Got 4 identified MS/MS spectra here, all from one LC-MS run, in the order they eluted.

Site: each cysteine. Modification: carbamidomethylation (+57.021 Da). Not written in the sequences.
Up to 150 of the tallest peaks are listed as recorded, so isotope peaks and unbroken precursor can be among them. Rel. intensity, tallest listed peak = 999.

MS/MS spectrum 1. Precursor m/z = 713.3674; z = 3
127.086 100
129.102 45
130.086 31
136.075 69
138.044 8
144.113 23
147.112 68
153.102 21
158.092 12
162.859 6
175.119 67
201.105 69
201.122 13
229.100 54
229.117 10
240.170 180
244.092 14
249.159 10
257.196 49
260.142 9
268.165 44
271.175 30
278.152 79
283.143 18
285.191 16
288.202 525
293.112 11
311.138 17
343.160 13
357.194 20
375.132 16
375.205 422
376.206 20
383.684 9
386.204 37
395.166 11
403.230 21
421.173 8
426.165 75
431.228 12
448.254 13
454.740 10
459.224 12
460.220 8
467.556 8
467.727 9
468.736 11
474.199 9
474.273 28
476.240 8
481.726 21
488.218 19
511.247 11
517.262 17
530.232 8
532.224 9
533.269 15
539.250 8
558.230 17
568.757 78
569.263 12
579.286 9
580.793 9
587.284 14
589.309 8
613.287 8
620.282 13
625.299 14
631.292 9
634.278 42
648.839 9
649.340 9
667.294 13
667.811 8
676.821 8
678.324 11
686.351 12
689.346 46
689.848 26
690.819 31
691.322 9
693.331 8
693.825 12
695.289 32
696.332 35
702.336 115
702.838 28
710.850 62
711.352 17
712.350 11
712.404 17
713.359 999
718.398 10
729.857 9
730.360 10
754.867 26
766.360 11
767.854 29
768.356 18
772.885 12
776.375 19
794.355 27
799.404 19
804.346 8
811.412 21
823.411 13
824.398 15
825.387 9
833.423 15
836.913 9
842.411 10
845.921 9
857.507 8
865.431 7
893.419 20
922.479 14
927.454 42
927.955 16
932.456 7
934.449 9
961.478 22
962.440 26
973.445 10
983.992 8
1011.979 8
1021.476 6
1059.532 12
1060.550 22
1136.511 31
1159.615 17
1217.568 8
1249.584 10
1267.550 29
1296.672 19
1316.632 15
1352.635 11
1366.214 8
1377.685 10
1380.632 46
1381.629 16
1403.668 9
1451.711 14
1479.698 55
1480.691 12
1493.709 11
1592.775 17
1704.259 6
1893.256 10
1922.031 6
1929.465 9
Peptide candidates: {"[Carbamyl]-KLYEQHHVVQDMLVPMK": "confident, 99%"}
Elemental formula: C95H152N26O26S2 | Calculated monoisotopic mass: 2137.0813 Da | Bond coverage: 14 of 16 | Taxon: Homo sapiens
Fragment assignments:
- 147.112: y1
- 278.152: y2
- 375.205: y3
- 474.273: y4
- 718.398: y6
- 833.423: y7
- 961.478: y8
- 1060.550: y9
- 1159.615: y10
- 1296.672: y11
- 648.839: y11^2
- 845.921: y14^2
- 927.454: y15^2
- 983.992: y16^2
- 285.191: b2
- 448.254: b3
- 842.411: b6
- 589.309: b9^2
- 710.850: b11^2
- 776.375: b12^2
- 129.102: y1-H2O
- 130.086: y1-NH3
- 260.142: y2-H2O
- 357.194: y3-H2O
- 772.885: y13-NH3^2
- 836.913: y14-H2O^2
- 268.165: b2-NH3
- 431.228: b3-NH3
- 824.398: b6-H2O
- 825.387: b6-NH3
- 962.440: b7-NH3
- 481.726: b7-NH3^2
- 580.793: b9-NH3^2
- 1403.668: b11-NH3
- 702.336: b11-NH3^2
- 767.854: b12-NH3^2
- 144.113: a1
- 257.196: a2
- 343.160: internal VQD
- 375.132: internal QDM
- 395.166: internal EQH
- 421.173: internal YEQ
- 459.224: internal DMLV
- 474.199: internal VQDM
- 488.218: internal QDML
- 532.224: internal EQHH
- 558.230: internal YEQH
- 136.075: immonium Y
- 376.206: y3 13C
- 649.340: y11^2 13C
- 702.838: b11-NH3^2 13C
- 711.352: b11^2 13C
- 768.356: b12-NH3^2 13C
- 927.955: y15^2 13C

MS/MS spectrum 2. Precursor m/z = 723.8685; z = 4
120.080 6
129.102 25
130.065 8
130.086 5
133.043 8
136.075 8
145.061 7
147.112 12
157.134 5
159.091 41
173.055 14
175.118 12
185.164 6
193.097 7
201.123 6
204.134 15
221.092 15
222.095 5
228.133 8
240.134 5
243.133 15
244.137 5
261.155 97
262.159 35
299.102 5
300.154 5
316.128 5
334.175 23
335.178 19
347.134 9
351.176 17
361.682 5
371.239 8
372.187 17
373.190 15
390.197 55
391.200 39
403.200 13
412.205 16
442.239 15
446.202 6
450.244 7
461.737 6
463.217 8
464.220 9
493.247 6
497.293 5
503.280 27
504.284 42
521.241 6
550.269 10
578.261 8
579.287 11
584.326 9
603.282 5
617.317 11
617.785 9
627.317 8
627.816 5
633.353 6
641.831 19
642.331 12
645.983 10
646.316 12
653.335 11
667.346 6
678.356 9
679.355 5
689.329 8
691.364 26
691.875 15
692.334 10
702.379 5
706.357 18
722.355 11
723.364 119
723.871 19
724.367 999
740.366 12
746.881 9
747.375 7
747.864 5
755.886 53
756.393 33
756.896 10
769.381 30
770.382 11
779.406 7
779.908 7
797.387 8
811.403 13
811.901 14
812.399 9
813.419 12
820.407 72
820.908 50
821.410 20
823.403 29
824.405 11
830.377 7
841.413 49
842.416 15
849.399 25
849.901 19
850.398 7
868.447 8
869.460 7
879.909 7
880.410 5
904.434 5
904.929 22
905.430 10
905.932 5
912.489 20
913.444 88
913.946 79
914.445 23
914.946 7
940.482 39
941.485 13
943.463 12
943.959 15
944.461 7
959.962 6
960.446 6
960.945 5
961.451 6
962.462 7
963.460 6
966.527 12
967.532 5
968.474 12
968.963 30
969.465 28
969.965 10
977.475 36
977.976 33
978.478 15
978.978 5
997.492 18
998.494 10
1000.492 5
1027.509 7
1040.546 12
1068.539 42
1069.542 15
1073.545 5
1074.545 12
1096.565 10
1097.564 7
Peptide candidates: {"[Acetyl]-EIRPNSTVQWEEVCRPWVSGHRK": "fairly confident, 90%"}
Elemental formula: C126H194N40O37S | Calculated monoisotopic mass: 2891.4249 Da | Bond coverage: 10 of 22 | Taxon: Homo sapiens
Fragment assignments:
- 147.112: y1
- 497.293: y4
- 584.326: y5
- 966.527: y8
- 641.831: y10^2
- 691.364: y11^2
- 755.886: y12^2
- 820.407: y13^2
- 913.444: y14^2
- 977.475: y15^2
- 627.317: b10^2
- 129.102: y1-H2O
- 130.086: y1-NH3
- 746.881: y12-H2O^2
- 811.403: y13-H2O^2
- 811.901: y13-NH3^2
- 904.434: y14-H2O^2
- 904.929: y14-NH3^2
- 968.474: y15-H2O^2
- 968.963: y15-NH3^2
- 461.737: b8-NH3^2
- 133.043: immonium C(cam)
- 159.091: immonium W
- 627.816: b10^2 13C
- 642.331: y10^2 13C
- 756.393: y12^2 13C
- 756.896: y12^2 13C2
- 812.399: y13-NH3^2 13C
- 820.908: y13^2 13C
- 821.410: y13^2 13C2
- 905.430: y14-NH3^2 13C
- 905.932: y14-NH3^2 13C2
- 913.946: y14^2 13C
- 914.445: y14^2 13C2
- 914.946: y14^2 13C3
- 967.532: y8 13C
- 969.465: y15-NH3^2 13C
- 969.965: y15-NH3^2 13C2
- 977.976: y15^2 13C
- 978.478: y15^2 13C2
- 978.978: y15^2 13C3

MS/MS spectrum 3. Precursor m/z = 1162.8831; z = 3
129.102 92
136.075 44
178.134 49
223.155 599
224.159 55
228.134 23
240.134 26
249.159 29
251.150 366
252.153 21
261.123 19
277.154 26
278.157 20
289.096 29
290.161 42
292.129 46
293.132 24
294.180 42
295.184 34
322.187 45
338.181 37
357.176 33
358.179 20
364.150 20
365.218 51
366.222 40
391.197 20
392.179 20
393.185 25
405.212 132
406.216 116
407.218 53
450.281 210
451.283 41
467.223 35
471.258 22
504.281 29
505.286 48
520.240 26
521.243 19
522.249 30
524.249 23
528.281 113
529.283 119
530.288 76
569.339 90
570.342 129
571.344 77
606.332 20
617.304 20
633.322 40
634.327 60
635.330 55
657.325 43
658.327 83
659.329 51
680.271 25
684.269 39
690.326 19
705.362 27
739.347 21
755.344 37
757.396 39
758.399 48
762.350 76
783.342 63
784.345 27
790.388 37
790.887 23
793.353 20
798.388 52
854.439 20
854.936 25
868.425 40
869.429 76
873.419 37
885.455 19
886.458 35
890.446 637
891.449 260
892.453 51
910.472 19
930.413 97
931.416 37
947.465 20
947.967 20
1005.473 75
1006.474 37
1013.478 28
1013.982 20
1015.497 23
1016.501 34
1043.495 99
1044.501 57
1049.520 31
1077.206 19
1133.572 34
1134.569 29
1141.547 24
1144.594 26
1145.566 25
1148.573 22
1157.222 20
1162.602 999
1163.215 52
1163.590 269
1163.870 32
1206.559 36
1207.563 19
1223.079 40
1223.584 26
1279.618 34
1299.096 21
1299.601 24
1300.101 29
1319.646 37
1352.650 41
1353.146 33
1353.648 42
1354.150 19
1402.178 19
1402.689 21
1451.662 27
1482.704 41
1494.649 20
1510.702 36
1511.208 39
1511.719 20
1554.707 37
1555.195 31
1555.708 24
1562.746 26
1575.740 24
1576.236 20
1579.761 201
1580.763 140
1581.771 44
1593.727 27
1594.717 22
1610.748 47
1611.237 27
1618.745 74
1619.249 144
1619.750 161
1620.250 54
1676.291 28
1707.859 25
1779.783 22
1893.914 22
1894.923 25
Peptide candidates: {"HISEGCVFIYCQVGEKPYWKDPNNDFRK": "confident, 99%"}
Elemental formula: C157H228N42O45S2 | Calculated monoisotopic mass: 3485.6285 Da | Bond coverage: 19 of 27 | Taxon: Homo sapiens
Fragment assignments:
- 450.281: y3
- 890.446: y7
- 1005.473: y8
- 1133.572: y9
- 1319.646: y10
- 1482.704: y11
- 1579.761: y12
- 790.388: y12^2
- 1707.859: y13
- 854.439: y13^2
- 1893.914: y15
- 947.465: y15^2
- 1352.650: y21^2
- 1402.178: y22^2
- 1510.702: y24^2
- 1618.745: y26^2
- 251.150: b2
- 338.181: b3
- 467.223: b4
- 524.249: b5
- 684.269: b6
- 783.342: b7
- 392.179: b7^2
- 930.413: b8
- 1043.495: b9
- 522.249: b9^2
- 1206.559: b10
- 1494.649: b12
- 1593.727: b13
- 1779.783: b15
- 1299.096: b21^2
- 129.102: y1-H2O
- 873.419: y7-NH3
- 1562.746: y12-NH3
- 223.155: a2
- 755.344: a7
- 1015.497: a9
- 228.134: internal QV
- 249.159: internal IY-CO
- 261.123: internal PY
- 277.154: internal IY
- 289.096: internal CQ
- 690.326: internal PYWKD
- 136.075: immonium Y
- 224.159: a2 13C
- 252.153: b2 13C
- 451.283: y3 13C
- 784.345: b7 13C
- 790.887: y12^2 13C
- 854.936: y13^2 13C
- 891.449: y7 13C
- 892.453: y7 13C2
- 931.416: b8 13C
- 947.967: y15^2 13C
- 1006.474: y8 13C
- 1044.501: b9 13C
- 1134.569: y9 13C
- 1207.563: b10 13C
- 1299.601: b21^2 13C
- 1300.101: b21^2 13C2
- 1353.146: y21^2 13C
- 1353.648: y21^2 13C2
- 1354.150: y21^2 13C3
- 1402.689: y22^2 13C
- 1511.208: y24^2 13C
- 1511.719: y24^2 13C2
- 1580.763: y12 13C
- 1581.771: y12 13C2
- 1594.717: b13 13C
- 1619.249: y26^2 13C
- 1619.750: y26^2 13C2
- 1620.250: y26^2 13C3
- 1894.923: y15 13C

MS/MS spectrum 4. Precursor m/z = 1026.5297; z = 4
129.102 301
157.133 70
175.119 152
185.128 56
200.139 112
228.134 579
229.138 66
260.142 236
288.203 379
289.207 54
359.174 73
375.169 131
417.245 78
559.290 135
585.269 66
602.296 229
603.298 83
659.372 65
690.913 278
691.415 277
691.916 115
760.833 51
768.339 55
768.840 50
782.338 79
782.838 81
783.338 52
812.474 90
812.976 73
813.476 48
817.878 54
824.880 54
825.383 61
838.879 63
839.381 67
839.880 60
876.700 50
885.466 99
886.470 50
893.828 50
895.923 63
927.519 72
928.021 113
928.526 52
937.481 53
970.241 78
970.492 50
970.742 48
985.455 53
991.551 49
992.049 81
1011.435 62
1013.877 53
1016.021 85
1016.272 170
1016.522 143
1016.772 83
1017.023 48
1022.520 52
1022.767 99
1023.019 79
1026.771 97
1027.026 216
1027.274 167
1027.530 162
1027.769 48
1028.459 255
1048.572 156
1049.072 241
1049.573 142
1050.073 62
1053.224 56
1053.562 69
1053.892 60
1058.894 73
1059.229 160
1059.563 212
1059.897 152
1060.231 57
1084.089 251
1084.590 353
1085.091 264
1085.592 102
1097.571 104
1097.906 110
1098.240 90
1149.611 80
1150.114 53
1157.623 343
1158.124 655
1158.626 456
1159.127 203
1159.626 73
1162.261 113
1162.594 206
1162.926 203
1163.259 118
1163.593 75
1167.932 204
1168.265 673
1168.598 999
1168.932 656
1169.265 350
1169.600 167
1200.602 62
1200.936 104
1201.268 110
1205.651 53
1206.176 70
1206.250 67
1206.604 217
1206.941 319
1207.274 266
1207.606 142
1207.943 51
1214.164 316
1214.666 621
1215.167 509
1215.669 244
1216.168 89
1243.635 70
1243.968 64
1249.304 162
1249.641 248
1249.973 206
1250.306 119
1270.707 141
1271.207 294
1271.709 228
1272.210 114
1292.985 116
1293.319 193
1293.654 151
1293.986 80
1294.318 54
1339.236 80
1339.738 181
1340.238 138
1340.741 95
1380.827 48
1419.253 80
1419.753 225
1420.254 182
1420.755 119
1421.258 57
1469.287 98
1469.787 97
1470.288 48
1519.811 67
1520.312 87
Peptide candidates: {"[Carbamyl]-AIMKDPDDHTVCHLLFANQTEKDILLRPELEELR": "confident, 99%"}
Elemental formula: C178H288N50O57S2 | Calculated monoisotopic mass: 4102.0616 Da | Bond coverage: 20 of 33 | Taxon: Homo sapiens
Fragment assignments:
- 175.119: y1
- 288.203: y2
- 417.245: y3
- 659.372: y5
- 885.466: y7
- 1380.827: y11
- 690.913: y11^2
- 812.474: y13^2
- 927.519: y15^2
- 991.551: y16^2
- 1048.572: y17^2
- 1084.089: y18^2
- 1157.623: y19^2
- 1214.164: y20^2
- 1270.707: y21^2
- 1339.236: y22^2
- 1419.253: y23^2
- 1058.894: y26^3
- 1167.932: y29^3
- 228.134: b2
- 359.174: b3
- 602.296: b5
- 782.338: b13^2
- 838.879: b14^2
- 1205.651: y20-NH3^2
- 585.269: b5-NH3
- 200.139: a2
- 375.169: internal MKD
- 229.138: b2 13C
- 289.207: y2 13C
- 603.298: b5 13C
- 691.415: y11^2 13C
- 691.916: y11^2 13C2
- 782.838: b13^2 13C
- 783.338: b13^2 13C2
- 812.976: y13^2 13C
- 813.476: y13^2 13C2
- 839.381: b14^2 13C
- 839.880: b14^2 13C2
- 886.470: y7 13C
- 928.021: y15^2 13C
- 928.526: y15^2 13C2
- 992.049: y16^2 13C
- 1049.072: y17^2 13C
- 1049.573: y17^2 13C2
- 1050.073: y17^2 13C3
- 1059.229: y26^3 13C
- 1059.563: y26^3 13C2
- 1059.897: y26^3 13C3
- 1084.590: y18^2 13C
- 1085.091: y18^2 13C2
- 1085.592: y18^2 13C3
- 1158.124: y19^2 13C
- 1158.626: y19^2 13C2
- 1159.127: y19^2 13C3
- 1168.265: y29^3 13C
- 1168.598: y29^3 13C2
- 1168.932: y29^3 13C3
- 1214.666: y20^2 13C
- 1215.167: y20^2 13C2
- 1215.669: y20^2 13C3
- 1271.207: y21^2 13C
- 1271.709: y21^2 13C2
- 1272.210: y21^2 13C3
- 1339.738: y22^2 13C
- 1340.238: y22^2 13C2
- 1340.741: y22^2 13C3
- 1419.753: y23^2 13C
- 1420.254: y23^2 13C2
- 1420.755: y23^2 13C3

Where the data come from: The sample material stems from Homo sapiens. Recorded for this sample: clinical group: histologically normal; time: fetal; material: testis; extract: basic reversed-phase peptide fractionation; method: basic reversed-phase fractionation, LTQ Orbitrap Elite; fraction: 29. Proteins were subjected to digestion with trypsin. Frag. method: HCD.